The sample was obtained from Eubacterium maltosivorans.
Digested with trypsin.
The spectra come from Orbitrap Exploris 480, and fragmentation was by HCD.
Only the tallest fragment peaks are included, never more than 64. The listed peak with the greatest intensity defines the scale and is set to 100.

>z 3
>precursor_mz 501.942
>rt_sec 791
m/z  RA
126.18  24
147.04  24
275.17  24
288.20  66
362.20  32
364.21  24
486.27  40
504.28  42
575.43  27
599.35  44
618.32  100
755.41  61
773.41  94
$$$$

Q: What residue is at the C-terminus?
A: That is lysine (K).

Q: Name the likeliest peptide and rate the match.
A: TREVLSSLNAASQK
Probability: 0.99

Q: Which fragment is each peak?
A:
275.17 y2
362.20 y3
486.27 b4
504.28 y5
599.35 b5
618.32 y6
755.41 b7-H2O
773.41 b7

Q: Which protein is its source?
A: Phosphoribosylformylglycinamidine synthase (CPZ25_008265, A0A4P9C7C1), residues 636 to 649.

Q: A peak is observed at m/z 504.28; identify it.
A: m/z 504.28 is due to y5, that is, the last 5 residues (AASQK), charge 1+.